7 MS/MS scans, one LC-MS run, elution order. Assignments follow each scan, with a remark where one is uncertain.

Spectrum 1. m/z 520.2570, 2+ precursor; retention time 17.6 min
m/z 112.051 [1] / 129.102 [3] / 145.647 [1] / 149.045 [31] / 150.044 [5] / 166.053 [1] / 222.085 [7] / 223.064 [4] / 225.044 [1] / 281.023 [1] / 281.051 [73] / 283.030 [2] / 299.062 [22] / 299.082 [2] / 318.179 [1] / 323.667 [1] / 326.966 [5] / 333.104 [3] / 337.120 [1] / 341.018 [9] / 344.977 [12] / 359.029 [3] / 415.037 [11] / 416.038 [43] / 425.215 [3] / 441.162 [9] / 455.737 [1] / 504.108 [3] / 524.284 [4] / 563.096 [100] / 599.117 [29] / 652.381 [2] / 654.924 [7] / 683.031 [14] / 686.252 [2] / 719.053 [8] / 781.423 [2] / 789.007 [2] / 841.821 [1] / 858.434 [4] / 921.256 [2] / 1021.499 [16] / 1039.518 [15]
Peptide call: EEEKVSRY
Probability correct: 90%
Monoisotopic mass: 1038.4982 Da
Protein's organism: Homo sapiens
Observed mass: 1038.499 Da
Stretches of unproven order: S6-R7
Marked peaks: 425.215 -> y3 | 524.284 -> y4 | 652.381 -> y5 | 781.423 -> y6 | 455.737 -> y7++ | 858.434 -> b7 | 318.179 -> y5-NH3++

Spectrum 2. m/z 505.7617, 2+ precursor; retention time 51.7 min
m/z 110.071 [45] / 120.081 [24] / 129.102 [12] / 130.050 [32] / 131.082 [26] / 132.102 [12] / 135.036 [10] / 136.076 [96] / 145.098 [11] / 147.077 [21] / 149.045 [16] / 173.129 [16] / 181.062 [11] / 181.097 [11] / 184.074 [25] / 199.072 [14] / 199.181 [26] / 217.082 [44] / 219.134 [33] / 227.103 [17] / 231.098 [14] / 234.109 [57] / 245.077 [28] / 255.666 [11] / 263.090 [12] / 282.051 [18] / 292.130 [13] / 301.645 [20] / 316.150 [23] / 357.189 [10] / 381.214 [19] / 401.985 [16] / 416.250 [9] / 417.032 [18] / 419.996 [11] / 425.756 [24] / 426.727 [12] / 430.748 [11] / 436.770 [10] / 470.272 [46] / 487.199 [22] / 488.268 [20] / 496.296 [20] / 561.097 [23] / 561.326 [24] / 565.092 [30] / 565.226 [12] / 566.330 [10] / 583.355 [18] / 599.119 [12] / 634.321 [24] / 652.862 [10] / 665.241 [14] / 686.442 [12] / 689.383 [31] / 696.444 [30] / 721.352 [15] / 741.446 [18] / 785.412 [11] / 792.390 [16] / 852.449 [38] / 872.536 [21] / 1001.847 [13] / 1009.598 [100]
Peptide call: SAYQDKVSL
Probability correct: 95%
Monoisotopic mass: 1009.5080 Da
Protein's organism: Homo sapiens
Observed mass: 1009.509 Da
Stretches of unproven order: S1-A2, K6-V7
Marked peaks: 132.102 -> y1 | 219.134 -> y2 | 561.326 -> y5 | 689.383 -> y6 | 852.449 -> y7 | 426.727 -> y7++ | 565.226 -> b5 | 792.390 -> b7 | 131.082 -> a2 | 136.076 -> imm. Y

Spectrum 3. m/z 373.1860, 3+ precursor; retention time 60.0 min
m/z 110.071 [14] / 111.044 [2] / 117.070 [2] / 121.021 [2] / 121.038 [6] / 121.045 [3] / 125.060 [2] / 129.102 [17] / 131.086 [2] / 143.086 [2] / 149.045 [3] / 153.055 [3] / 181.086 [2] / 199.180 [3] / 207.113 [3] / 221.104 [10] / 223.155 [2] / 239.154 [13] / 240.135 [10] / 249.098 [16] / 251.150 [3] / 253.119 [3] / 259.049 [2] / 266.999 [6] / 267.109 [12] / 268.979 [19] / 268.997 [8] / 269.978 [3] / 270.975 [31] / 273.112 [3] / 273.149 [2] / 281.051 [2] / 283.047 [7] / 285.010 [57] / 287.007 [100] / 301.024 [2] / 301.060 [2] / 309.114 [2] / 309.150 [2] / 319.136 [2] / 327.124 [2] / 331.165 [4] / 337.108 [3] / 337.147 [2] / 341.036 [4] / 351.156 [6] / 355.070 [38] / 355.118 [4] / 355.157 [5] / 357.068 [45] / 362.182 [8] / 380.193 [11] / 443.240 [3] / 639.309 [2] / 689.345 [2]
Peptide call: no reliable match
Observed mass: 1116.536 Da

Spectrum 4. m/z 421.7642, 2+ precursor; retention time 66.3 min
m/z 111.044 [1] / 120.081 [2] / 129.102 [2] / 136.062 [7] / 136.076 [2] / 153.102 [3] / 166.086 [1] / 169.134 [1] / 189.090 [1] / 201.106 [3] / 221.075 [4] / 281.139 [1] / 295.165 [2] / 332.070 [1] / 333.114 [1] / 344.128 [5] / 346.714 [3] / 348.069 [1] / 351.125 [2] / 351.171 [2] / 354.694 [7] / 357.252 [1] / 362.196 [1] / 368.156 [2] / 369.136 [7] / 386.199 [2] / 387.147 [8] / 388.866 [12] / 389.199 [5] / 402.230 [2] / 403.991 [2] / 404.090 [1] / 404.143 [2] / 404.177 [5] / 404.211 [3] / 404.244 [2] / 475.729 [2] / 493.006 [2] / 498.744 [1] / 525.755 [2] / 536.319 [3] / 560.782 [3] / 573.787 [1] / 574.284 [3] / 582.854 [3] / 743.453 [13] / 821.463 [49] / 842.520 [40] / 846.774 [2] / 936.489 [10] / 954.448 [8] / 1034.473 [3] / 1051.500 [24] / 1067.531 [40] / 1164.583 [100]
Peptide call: unknown
Observed mass: 841.514 Da

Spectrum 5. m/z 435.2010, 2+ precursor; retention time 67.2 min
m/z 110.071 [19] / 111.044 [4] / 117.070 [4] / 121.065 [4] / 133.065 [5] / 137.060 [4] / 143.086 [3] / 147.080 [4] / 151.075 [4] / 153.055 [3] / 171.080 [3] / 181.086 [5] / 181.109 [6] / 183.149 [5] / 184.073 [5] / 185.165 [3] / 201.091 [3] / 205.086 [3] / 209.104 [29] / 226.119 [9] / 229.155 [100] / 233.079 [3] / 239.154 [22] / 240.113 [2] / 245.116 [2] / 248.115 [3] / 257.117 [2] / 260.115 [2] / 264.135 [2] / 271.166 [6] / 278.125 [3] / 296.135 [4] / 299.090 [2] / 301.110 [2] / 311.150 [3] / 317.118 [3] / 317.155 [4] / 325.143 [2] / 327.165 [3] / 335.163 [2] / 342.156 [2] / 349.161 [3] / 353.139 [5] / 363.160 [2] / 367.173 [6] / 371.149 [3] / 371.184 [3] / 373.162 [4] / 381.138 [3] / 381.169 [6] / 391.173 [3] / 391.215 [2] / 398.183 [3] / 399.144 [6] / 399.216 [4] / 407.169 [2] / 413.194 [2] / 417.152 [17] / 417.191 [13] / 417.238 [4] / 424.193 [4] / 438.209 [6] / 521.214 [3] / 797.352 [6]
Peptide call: none found
Observed mass: 868.387 Da

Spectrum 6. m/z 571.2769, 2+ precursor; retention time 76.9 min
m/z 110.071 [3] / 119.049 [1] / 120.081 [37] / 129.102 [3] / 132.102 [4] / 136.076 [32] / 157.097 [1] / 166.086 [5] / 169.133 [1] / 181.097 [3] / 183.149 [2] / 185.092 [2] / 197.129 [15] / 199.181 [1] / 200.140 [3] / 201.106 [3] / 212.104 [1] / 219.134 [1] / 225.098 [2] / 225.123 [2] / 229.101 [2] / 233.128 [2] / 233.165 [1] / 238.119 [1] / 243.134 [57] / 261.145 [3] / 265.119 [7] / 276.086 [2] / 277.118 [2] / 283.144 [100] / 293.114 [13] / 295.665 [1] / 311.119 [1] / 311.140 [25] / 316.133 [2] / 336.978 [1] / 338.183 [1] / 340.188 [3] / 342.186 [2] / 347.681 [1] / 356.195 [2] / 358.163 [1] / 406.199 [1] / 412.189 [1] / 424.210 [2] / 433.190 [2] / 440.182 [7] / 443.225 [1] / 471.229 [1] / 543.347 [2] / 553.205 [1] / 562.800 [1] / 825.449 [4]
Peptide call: no peptide assigned
Observed mass: 1140.539 Da

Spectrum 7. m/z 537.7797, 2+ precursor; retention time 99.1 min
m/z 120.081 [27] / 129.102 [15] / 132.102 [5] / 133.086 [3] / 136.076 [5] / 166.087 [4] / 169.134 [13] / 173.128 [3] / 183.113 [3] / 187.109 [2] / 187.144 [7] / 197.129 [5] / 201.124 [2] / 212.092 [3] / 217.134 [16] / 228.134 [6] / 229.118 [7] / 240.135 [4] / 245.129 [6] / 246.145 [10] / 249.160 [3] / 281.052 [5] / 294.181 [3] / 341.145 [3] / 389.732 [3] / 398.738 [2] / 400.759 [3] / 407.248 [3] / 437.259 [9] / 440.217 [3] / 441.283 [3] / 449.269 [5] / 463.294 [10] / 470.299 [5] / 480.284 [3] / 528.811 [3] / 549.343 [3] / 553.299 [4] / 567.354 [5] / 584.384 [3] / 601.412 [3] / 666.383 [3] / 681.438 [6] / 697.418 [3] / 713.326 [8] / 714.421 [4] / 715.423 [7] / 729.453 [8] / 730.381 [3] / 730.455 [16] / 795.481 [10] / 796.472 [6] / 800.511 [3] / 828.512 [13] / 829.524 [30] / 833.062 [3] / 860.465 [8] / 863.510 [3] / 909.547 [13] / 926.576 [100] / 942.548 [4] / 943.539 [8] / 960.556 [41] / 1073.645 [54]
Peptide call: KLEVPDM[+15.9949]NI
Probability correct: 80%
Observed mass: 1073.545 Da
Marked peaks: 132.102 -> y1 | 246.145 -> y2 | 470.299 -> b4 | 567.354 -> b5 | 228.134 -> y2-H2O | 229.118 -> y2-NH3 | 549.343 -> b5-H2O

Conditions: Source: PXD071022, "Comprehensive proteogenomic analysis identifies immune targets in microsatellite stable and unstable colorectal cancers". Material from Homo sapiens was analysed. Experimental condition: material: primary tumor tissue (rectum); clinical group: rectum adenocarcinoma; extract: HLA class I peptides (W6/32 immunoprecipitation). Protease: none. Data were collected on Orbitrap Ascend.